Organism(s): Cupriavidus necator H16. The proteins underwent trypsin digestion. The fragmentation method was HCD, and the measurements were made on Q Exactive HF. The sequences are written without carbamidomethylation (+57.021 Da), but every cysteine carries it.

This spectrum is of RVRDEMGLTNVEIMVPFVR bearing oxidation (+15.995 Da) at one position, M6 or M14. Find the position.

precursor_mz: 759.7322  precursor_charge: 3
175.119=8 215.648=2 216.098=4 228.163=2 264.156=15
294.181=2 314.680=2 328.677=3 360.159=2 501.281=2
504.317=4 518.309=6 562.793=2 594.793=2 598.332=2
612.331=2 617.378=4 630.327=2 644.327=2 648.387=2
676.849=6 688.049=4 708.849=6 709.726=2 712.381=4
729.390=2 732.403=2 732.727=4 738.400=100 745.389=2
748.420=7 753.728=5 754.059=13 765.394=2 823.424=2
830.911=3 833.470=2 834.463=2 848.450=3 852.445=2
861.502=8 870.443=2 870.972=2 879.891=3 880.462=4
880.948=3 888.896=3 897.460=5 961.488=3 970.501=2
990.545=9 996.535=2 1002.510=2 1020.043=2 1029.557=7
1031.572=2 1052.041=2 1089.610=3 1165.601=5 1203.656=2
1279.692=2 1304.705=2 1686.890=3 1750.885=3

M6 bears the modification, and the peptide is RVRDEM[Oxidation]GLTNVEIMVPFVR. ion(s): y6 at 748.420, y7 at 861.502 and y8 at 990.545 | fits: M6 | does not fit: M14.

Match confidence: 99%
Annotated peaks: 175.119 -> y1 +R, 518.309 -> y4 +PFV, 617.378 -> y5 +V, 748.420 -> y6 +M, 861.502 -> y7 +I, 990.545 -> y8 +E, 1089.610 -> y9 +V, 1203.656 -> y10 +N, 1304.705 -> y11 +T, 1750.885 -> y15, 264.156 -> b4²⁺, 328.677 -> b5²⁺ +E, 594.793 -> b10²⁺, 644.327 -> b11²⁺ +V, 708.849 -> b12²⁺ +E, 765.394 -> b13²⁺ +I, 830.911 -> b14²⁺ +M, 1002.510 -> b17²⁺ +VPF, 1052.041 -> b18²⁺ +V, 501.281 -> y4-NH3, 729.390 -> y13-NH3²⁺, 1686.890 -> y15-CH4SO, 738.400 -> prec-CH4SO³⁺, 753.728 -> prec-H2O³⁺, 754.059 -> prec-NH3³⁺